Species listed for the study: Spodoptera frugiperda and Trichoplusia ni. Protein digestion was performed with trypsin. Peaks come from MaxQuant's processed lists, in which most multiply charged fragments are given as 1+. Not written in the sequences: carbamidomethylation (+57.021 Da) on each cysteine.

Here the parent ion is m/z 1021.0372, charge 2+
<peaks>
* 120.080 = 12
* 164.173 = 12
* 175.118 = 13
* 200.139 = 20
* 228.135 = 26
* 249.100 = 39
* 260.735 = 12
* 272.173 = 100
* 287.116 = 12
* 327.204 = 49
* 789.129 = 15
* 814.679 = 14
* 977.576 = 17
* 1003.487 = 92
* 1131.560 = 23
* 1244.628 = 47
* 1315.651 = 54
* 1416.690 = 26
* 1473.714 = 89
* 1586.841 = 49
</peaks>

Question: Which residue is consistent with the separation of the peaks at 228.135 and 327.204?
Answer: The gap is 99.069, which matches valine (V), residue mass 99.068.

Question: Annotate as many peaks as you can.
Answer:
175.118	y1
1003.487	y9
1131.560	y10
1244.628	y11
1315.651	y12
1416.690	y13
1473.714	y14
1586.841	y15
228.135	b2
327.204	b3
200.139	a2

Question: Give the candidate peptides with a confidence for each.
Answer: NLVQLGTALQAQSDVEAQR
Probability correct: 99%

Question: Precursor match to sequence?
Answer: The calculated value is m/z 1021.0373, and the resulting error is -0.1 ppm.